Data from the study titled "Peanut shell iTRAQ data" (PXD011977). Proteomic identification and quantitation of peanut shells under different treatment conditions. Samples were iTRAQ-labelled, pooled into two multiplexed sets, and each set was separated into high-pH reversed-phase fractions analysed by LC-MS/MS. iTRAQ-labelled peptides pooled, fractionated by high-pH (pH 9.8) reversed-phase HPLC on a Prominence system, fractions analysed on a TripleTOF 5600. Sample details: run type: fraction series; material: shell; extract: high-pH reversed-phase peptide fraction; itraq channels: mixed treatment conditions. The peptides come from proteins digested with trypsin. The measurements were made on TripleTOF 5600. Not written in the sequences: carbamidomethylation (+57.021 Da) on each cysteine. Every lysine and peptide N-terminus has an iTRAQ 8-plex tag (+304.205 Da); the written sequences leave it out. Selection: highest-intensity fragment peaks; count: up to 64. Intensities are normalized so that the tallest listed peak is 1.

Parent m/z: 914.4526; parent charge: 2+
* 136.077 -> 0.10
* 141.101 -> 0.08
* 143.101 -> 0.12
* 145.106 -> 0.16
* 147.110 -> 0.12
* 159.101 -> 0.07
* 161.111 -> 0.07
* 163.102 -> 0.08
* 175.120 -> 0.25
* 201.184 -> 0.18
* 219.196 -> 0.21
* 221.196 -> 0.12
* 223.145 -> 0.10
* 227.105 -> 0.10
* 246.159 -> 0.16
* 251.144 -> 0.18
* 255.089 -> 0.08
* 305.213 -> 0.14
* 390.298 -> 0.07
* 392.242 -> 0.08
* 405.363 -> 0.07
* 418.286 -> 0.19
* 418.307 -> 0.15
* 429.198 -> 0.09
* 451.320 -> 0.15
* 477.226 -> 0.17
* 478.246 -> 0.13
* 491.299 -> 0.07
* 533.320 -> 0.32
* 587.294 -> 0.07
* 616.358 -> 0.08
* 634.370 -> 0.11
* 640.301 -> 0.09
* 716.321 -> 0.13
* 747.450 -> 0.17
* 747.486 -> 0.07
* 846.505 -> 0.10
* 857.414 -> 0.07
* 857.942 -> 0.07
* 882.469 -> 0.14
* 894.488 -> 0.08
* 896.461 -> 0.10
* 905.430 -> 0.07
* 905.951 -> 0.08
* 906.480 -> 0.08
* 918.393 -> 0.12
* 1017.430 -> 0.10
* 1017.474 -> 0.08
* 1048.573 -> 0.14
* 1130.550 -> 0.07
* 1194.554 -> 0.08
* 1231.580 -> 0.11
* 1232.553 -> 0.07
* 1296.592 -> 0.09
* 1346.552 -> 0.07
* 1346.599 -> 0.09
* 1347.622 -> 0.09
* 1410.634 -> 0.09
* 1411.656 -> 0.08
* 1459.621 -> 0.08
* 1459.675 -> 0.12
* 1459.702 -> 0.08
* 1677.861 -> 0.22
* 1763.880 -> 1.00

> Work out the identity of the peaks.
175.120 (y1); 246.159 (y2); 1194.554 (y10); 533.320 (b2); 634.370 (b3); 747.450 (b4); 1048.573 (b7); 716.321 (y6-CH4SO); 1231.580 (y11-CH4SO); 1346.599 (y12-CH4SO); 616.358 (b3-H2O); 390.298 (a1); 905.430 (precursor-H2O^2+); 905.951 (precursor-NH3^2+); 305.213 (intact tag)

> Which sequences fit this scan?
{"IDTLVSDEEM(+15.99)EAR": "99%"}

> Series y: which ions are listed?
y1, y2 and y10.

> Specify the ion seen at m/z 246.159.
At m/z 246.159: y2, corresponding to the last 2 residues (AR), charge 1+.